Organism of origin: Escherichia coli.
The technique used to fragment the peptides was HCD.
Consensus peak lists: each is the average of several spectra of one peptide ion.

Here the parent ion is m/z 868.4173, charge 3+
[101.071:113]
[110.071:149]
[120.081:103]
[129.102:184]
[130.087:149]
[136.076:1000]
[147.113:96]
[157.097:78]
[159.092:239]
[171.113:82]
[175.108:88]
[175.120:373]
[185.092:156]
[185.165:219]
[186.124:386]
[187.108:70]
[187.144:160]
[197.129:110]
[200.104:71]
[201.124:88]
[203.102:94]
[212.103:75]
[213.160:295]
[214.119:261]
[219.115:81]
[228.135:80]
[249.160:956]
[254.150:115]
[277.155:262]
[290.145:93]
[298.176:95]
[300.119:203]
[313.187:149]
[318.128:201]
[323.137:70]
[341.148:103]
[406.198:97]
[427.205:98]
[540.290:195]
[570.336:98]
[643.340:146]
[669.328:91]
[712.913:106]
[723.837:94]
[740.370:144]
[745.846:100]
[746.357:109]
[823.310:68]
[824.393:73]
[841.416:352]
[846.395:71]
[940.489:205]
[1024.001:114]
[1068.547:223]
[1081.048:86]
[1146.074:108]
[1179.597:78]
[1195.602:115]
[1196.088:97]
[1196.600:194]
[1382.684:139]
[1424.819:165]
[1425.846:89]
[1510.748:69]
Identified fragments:
| m/z | ion |
|---|---|
| 175.120 | y1 +R |
| 290.145 | y2 +D |
| 427.205 | y3 +H |
| 540.290 | y4 +L |
| 669.328 | y5 +E |
| 740.370 | y6 +A |
| 841.416 | y7 +T |
| 940.489 | y8 +V |
| 1068.547 | y9 +Q |
| 1196.600 | y10 +Q |
| 1382.684 | y11 +W |
| 1510.748 | y12 +Q |
| 277.155 | b2 +YI |
| 406.198 | b3 +E |
| 824.393 | y7-NH3 |
| 249.160 | a2 |
| 201.124 | int VT |
| 228.135 | int QV |
| 101.071 | immonium Q |
| 110.071 | immonium H |
| 136.076 | immonium Y |
| 159.092 | immonium W |
Ranking:
#1 YIEAGTLTN(deam)EQWQQVTAELHDR [almost certain]
Mods: deamidation on N9 | Formula: C113H171N31O40 | Calculated monoisotopic mass: 2602.2300 Da | Matched intensity: 49% | Bond coverage: 14 of 21 | Protein's organism: Escherichia coli | Order taken from the database: Y1-I2, A4-E10